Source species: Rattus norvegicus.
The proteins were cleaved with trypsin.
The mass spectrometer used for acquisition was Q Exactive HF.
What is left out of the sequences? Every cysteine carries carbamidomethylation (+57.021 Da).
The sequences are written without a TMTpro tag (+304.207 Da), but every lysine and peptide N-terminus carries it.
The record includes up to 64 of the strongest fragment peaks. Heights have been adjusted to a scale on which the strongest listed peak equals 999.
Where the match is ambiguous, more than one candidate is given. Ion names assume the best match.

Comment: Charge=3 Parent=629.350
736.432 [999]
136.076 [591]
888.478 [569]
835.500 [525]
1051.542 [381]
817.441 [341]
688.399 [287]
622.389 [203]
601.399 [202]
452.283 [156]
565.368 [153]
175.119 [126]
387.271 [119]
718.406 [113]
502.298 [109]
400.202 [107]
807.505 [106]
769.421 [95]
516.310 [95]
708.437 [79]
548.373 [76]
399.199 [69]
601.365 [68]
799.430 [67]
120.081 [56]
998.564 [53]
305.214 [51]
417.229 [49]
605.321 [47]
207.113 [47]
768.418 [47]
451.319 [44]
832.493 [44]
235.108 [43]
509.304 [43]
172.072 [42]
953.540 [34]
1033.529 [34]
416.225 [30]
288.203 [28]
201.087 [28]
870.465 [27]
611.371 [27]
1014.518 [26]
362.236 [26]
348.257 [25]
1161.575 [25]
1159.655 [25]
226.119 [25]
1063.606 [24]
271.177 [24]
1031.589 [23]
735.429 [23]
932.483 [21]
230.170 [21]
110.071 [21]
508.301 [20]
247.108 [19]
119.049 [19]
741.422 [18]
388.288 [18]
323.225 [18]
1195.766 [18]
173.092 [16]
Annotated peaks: y(1) 175.119, y(2) 288.203, y(3) 387.271, y(4) 502.298, y(5) 601.365, y(6) 688.399, y(7) 817.441, y(8) 888.478, y(9) 1051.542, b(1) 452.283, b(2) 565.368, b(3) 622.389, b(4) 736.432, b(5) 835.500, b(6) 998.564, y(2)-NH3 271.177, y(7)-H2O 799.430, y(8)-H2O 870.465, y(9)-H2O 1033.529, a(4) 708.437, a(5) 807.505, int(GN) 172.072, int(AE-CO) 173.092, int(AE) 201.087, int(YA-CO) 207.113, int(YA) 235.108, immonium F 120.081, immonium Y 136.076, cleaved tag 305.214
Possible identities:
- FLGNVYAESVDVIR	0.50
- FLGNVYAESVDVLR	0.50
These differ only by I and L, which have the same mass.
Precursor neutral mass: 1885.028 Da